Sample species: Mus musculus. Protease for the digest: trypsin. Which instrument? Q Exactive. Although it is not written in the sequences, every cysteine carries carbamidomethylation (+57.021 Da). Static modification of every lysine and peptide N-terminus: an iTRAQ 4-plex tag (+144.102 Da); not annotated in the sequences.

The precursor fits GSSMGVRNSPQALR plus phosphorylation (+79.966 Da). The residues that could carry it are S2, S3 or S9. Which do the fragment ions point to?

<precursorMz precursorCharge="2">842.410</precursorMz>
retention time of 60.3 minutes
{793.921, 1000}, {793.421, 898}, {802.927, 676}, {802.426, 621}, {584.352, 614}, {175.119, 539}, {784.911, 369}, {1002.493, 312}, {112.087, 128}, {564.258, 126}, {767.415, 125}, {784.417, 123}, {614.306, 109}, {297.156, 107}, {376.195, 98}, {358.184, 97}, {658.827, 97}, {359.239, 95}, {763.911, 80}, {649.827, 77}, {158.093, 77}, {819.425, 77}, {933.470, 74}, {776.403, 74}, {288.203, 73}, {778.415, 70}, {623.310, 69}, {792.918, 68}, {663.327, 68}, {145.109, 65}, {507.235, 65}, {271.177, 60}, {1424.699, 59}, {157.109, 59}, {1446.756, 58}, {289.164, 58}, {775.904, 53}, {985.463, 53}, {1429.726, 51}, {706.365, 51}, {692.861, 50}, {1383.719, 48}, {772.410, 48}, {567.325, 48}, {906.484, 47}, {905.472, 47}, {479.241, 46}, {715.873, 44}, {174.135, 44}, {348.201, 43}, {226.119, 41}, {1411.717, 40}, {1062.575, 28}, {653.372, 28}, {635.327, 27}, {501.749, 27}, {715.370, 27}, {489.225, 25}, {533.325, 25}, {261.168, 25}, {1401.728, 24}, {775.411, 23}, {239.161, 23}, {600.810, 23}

Modification site S9, peptide GSSMGVRNS(+79.97)PQALR. Fits S9, not S3: b3 at 376.195, b5 at 564.258 and b7 at 819.425. The ion evidence from b3 at 376.195, b5 at 564.258 and b7 at 819.425 matches a modified S9 and not a modification on S2.

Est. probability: 99%
Assigned peaks: 112.087 [imm(R-NH3)], 145.109 [intact tag], 157.109 [y1-H2O], 158.093 [y1-NH3], 174.135 [a1], 175.119 [y1], 226.119 [int PQ], 261.168 [a2], 271.177 [y2-NH3], 288.203 [y2], 289.164 [b2], 297.156 [int PQA], 348.201 [a3], 358.184 [b3-H2O], 359.239 [y3], 376.195 [b3], 479.241 [a4], 489.225 [b4-H2O], 501.749 [b9-H3PO4^2], 507.235 [b4], 564.258 [b5], 567.325 [y5-NH3], 584.352 [y5], 614.306 [b11-H3PO4^2], 635.327 [a6], 649.827 [b12-H3PO4^2], 653.372 [y6-H3PO4], 663.327 [b6], 692.861 [y13-H3PO4^2], 706.365 [b13-H3PO4^2], 767.415 [y7-H3PO4], 793.421 [prec-H3PO4^2], 793.921 [prec-H3PO4^2 13C], 819.425 [b7], 905.472 [a8], 933.470 [b8], 1002.493 [b9-H3PO4], 1411.717 [b13-H3PO4]